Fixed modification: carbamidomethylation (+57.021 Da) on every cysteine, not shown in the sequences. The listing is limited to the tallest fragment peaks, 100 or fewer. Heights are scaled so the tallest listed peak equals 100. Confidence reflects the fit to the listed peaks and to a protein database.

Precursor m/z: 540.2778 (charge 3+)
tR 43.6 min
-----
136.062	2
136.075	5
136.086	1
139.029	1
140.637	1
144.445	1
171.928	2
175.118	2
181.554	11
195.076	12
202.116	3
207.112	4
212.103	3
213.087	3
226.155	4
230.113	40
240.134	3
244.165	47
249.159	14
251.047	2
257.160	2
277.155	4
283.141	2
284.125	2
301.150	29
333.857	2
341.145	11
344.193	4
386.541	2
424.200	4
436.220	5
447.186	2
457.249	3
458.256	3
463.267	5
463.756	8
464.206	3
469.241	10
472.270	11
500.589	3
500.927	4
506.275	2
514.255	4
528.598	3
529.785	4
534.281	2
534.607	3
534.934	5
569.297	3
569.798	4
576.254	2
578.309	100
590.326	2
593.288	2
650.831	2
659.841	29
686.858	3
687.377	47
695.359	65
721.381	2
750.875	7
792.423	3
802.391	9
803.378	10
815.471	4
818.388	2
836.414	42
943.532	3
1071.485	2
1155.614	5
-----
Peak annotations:
* 136.075 = immonium Y
* 175.118 = y_1
* 202.116 = a_2
* 212.103 = b_2-18
* 213.087 = b_2-17
* 226.155 = internal KP
* 230.113 = b_2
* 257.160 = internal QK
* 283.141 = b_3-18
* 284.125 = b_3-17
* 301.150 = b_3
* 341.145 = internal PDQ
* 344.193 = y_7^2+
* 447.186 = b_4-17
* 463.267 = y_9-18^2+
* 463.756 = y_9-17^2+
* 469.241 = internal PDQK
* 472.270 = y_9^2+
* 529.785 = y_10^2+
* 534.607 = p-17^3+
* 569.798 = y_11-17^2+
* 578.309 = y_11^2+
* 590.326 = y_6
* 650.831 = y_12-18^2+
* 659.841 = y_12^2+
* 687.377 = y_7
* 695.359 = y_13^2+
* 750.875 = y_14-17^2+
* 815.471 = y_8
* 943.532 = y_9
* 1155.614 = y_11
Top candidate: TQAYPDQKPGTSGLR (0.99)
Bond coverage: 9 of 14
Taxon: Mus musculus
Stretches of unproven order: T1-Q2, G10-L14

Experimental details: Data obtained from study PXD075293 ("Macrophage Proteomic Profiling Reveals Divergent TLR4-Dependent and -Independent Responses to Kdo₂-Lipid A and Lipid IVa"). Organism: Mus musculus. Sample details: strain: immortalized bone-marrow-derived macrophages (iBMDM); material: cells; genotype: AOAH knockout; treatment: Pam3CSK4 priming then transfected Kdo2-lipid A (double stimulation); time: 6 h priming then 24 h transfection. Proteins were cut into peptides with trypsin. Instrument used: LTQ Orbitrap Elite. Fragmentation used: HCD.